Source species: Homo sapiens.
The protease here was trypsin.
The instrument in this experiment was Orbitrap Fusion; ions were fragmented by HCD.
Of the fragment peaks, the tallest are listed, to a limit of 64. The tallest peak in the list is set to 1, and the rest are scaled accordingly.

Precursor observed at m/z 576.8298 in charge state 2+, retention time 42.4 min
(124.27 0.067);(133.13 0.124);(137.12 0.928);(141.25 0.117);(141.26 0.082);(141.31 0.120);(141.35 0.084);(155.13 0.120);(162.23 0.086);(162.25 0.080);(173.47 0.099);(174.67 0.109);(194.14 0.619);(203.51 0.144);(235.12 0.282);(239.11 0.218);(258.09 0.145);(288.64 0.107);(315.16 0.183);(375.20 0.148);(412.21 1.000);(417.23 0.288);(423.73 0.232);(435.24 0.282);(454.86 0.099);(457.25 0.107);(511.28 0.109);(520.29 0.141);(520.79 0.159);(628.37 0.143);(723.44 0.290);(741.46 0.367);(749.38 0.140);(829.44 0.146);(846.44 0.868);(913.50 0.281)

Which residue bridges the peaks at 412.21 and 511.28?
The difference is 99.07, which corresponds to valine (V), residue mass 99.07.

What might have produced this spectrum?
IGK[Label:13C(6)15N(2)]PHTVPC[Carbamidomethyl]K[Label:13C(6)15N(2)]
ID confidence: 0.99

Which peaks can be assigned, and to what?
137.12 = y1-18 | 155.13 = y1 | 194.14 = internal GK[Label:13C(6)15N(2)] | 235.12 = internal PH | 258.09 = internal PC[Carbamidomethyl] | 315.16 = y2 | 375.20 = y6^2 | 412.21 = y3 | 423.73 = y7^2 | 435.24 = internal PHTV | 511.28 = y4 | 520.29 = y9^2 | 520.79 = y9^2 13C | 723.44 = b7-18 | 741.46 = b7 | 749.38 = y6 | 846.44 = y7